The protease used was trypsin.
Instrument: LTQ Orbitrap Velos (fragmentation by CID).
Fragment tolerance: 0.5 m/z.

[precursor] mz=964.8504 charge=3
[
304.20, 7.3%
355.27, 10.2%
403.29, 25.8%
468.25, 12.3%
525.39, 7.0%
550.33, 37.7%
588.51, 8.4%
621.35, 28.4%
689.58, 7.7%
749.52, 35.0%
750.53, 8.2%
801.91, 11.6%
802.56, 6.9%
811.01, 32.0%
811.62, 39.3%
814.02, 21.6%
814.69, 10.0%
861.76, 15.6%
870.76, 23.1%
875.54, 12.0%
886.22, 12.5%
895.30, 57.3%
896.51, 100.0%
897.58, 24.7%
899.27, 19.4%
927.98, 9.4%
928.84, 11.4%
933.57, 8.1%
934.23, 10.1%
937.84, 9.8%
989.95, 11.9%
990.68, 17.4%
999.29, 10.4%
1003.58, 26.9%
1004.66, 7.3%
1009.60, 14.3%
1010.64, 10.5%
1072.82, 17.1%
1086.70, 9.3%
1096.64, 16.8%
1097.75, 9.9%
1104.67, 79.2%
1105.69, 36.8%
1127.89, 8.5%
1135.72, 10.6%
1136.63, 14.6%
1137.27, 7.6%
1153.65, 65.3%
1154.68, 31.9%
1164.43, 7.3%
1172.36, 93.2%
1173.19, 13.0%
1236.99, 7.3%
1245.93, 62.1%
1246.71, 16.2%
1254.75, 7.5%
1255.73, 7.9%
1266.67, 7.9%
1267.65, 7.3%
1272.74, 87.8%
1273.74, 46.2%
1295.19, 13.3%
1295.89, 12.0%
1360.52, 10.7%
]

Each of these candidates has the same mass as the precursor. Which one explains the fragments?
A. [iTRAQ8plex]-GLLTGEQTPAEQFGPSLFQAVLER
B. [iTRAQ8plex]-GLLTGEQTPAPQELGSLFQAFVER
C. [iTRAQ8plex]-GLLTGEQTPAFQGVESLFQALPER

Pick B, [iTRAQ8plex]-GLLTGEQTPAPQELGSLFQAFVER.

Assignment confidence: 99%
Peak identities: y2 = 304.20 | y3 = 403.29 | y4 = 550.33 | b3 = 588.51 | y5 = 621.35 | b4 = 689.58 | y6 or b12²⁺ = 749.52 | y14-H2O²⁺ = 801.91 | y14²⁺ = 811.01 | b13²⁺ = 814.02 | b14²⁺ = 870.76 | b6 = 875.54 | y16-H2O²⁺ = 886.22 | y16²⁺ = 895.30 | y7 = 896.51 | y7 13C = 897.58 | b15²⁺ = 899.27 | b16-H2O²⁺ = 933.57 | b17²⁺ = 999.29 | b7 = 1003.58 | b7 13C = 1004.66 | y8 = 1009.60 | y8 13C = 1010.64 | b18²⁺ = 1072.82 | b8-H2O = 1086.70 | y9 = 1096.64 | y9 13C = 1097.75 | b8 = 1104.67 | b8 13C = 1105.69 | b19-H2O²⁺ = 1127.89 | y10-H2O = 1135.72 | b19²⁺ or y10-NH3 = 1136.63 | y10 = 1153.65 | y10 13C = 1154.68 | b20²⁺ = 1172.36 | b21-H2O²⁺ = 1236.99 | b21²⁺ = 1245.93 | b10-H2O = 1254.75 | b10-NH3 = 1255.73 | b10 = 1272.74 | b10 13C = 1273.74 | b22²⁺ = 1295.19